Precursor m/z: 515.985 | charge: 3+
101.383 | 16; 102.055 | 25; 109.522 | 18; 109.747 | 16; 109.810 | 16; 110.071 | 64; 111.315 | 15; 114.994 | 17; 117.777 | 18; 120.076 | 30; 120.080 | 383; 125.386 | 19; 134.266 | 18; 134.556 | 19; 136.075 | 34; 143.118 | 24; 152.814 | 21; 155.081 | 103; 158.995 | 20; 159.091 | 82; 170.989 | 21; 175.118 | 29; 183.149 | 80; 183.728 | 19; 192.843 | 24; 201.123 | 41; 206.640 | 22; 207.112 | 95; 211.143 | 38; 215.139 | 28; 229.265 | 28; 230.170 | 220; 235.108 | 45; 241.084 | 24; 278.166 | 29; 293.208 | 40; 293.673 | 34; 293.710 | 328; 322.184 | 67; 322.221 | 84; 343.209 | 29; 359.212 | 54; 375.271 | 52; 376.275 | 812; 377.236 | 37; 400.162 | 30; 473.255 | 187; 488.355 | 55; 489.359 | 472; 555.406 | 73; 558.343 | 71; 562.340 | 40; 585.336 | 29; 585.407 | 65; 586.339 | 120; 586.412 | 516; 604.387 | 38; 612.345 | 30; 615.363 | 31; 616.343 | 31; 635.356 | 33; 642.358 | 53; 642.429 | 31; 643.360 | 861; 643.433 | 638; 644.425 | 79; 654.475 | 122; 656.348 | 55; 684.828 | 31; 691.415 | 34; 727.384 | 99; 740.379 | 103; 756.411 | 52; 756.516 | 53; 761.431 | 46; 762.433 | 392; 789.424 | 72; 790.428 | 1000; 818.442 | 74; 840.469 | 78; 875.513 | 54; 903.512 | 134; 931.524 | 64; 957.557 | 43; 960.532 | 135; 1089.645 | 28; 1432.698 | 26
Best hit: (+229.16)-ENLGFLGPLK(+229.16)
Assignment confidence: almost certain
Mods: a TMT 6/10/11-plex tag on the N-terminus and a TMT 6/10/11-plex tag on K10 | Intensity explained: 72% | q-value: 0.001 | Organism: Felis catus | Observed mass: 1544.933 Da | Specificity: one end was not made by the enzyme
Fragment ions: 376.275 [y1] | 489.359 [y2] | 586.412 [y3] | 293.710 [y3^2+] | 643.433 [y4] | 322.221 [y4^2+] | 756.516 [y5] | 359.212 [b1] | 473.255 [b2] | 586.339 [b3] | 643.360 [b4] | 790.428 [b5] | 903.512 [b6] | 960.532 [b7] | 558.343 [a3] | 615.363 [a4] | 762.433 [a5] | 875.513 [a6] | 155.081 [internal GP] | 183.149 [internal PL-28] | 211.143 [internal PL] | 102.055 [immonium E] | 120.080 [immonium F] | 230.170 [cleaved tag]

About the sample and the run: Sample: Felis catus. Experimental condition: material: kidney medulla. Proteins were subjected to digestion with trypsin. MS used: Orbitrap Fusion Lumos.